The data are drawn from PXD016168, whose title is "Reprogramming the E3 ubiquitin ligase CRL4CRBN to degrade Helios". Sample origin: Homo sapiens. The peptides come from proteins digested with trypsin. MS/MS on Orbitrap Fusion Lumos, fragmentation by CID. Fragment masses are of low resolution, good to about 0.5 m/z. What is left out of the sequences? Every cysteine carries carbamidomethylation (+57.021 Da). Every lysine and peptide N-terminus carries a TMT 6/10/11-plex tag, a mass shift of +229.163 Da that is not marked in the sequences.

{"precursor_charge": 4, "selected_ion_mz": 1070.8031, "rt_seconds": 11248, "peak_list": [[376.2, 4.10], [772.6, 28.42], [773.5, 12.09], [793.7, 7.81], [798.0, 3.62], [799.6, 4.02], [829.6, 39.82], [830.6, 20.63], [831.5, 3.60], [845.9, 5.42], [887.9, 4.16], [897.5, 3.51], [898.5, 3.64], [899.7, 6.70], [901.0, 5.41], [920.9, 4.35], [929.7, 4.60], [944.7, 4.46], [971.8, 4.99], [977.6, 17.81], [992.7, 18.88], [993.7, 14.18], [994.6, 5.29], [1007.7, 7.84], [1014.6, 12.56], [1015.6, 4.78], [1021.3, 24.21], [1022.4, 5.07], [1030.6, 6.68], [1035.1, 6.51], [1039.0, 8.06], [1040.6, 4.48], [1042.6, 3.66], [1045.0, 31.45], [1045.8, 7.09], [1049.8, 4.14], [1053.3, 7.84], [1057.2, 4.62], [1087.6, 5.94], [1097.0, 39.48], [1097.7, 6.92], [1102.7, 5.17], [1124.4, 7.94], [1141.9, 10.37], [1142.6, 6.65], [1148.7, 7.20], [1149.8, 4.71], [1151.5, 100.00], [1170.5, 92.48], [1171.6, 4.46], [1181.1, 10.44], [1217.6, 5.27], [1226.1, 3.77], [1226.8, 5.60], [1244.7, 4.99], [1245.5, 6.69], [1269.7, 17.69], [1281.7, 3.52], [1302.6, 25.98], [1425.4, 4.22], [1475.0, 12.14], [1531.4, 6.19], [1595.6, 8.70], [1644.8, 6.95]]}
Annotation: y1 = 376.2; y5 = 772.6; y6 = 829.6; y7 = 992.7; y9 = 1148.7; b16++ = 1007.7; b19++ = 1181.1; b24++ = 1425.4; b25++ = 1475.0; b26++ = 1531.4; b26+++ = 1021.3; b27+++ = 1045.0; b28++ = 1595.6; b29++ = 1644.8; b29+++ = 1097.0; b30+++ = 1151.5; b34+++ = 1269.7; b35+++ = 1302.6; y5 isotope = 773.5; y6 isotope = 830.6; y7 isotope = 993.7; y9 isotope = 1149.8
Possible sequences: {"HFACEQN[Deamidated]LLSRPDGSASFLQGDTSVLAGVYGPAEVK": "50%", "HFACEQ[Deamidated]NLLSRPDGSASFLQGDTSVLAGVYGPAEVK": "15%", "HFACEQNLLSRPDGSASFLQGDTSVLAGVYGPAEVK as its M+1 isotope": "15%"}